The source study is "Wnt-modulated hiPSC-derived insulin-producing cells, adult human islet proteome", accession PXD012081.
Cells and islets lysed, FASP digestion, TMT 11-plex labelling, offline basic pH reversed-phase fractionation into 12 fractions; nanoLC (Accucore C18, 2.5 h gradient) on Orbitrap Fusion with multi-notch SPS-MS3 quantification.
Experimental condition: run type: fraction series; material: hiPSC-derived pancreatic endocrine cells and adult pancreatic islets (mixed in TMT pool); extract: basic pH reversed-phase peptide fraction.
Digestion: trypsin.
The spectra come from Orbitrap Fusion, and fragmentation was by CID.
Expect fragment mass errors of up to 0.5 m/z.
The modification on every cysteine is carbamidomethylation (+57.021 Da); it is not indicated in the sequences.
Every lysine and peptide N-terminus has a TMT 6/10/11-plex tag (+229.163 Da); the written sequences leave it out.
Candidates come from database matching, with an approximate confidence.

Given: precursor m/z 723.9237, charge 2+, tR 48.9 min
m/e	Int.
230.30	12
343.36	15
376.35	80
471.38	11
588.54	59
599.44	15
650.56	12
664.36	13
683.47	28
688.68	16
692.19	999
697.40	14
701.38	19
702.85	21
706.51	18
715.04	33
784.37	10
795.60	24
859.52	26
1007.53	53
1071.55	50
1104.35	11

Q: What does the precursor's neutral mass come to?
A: Result 1445.833 Da; calc: (m/z − 1.00728) × 2.

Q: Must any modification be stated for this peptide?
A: Yes, oxidation on M4.

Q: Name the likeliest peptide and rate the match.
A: {"IQQM(ox)LPDK": "confident"}

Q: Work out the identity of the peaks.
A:
y1	376.35
y3	588.54
b1	343.36
b2	471.38
b3	599.44
b5	859.52
b7	1071.55
y4-H2O	683.47
precursor-H2O++	715.04

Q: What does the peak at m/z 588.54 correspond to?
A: It is y3 at m/z 588.54: the last 3 residues (PDK), charge 1+.

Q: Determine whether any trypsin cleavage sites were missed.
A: There are none.